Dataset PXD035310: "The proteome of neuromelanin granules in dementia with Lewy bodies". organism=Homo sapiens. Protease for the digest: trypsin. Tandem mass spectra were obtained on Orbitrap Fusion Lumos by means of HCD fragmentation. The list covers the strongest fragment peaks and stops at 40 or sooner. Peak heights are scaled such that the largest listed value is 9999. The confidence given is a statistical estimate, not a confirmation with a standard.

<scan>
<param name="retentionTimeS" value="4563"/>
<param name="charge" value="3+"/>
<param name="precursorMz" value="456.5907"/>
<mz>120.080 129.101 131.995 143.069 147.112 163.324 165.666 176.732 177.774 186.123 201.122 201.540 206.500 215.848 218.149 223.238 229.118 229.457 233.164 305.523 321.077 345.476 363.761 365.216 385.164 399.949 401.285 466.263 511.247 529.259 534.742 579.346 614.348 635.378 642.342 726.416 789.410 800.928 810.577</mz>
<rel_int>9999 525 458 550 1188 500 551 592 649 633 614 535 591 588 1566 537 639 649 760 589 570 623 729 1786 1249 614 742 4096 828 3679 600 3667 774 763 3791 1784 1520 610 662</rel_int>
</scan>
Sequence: [+57.0215]-KVEDLFLTFAK, very likely
Formula: C65H102N14O18
Monoisotopic mass: 1366.7497 Da
Error: +0.5 ppm
Bond coverage: 8 of 10
Source protein: Spectrin alpha chain, non-erythrocytic 1 (SPTAN1, Q13813)
Protein positions: 2088-2098
Annotated peaks:
147.112 y1
218.149 y2
365.216 y3
466.263 y4
579.346 y5
726.416 y6
186.123 b1
529.259 b4
642.342 b5
789.410 b6
129.101 y1-H2O
201.122 y2-NH3
511.247 b4-H2O
614.348 a5
229.118 int. VE
120.080 immonium F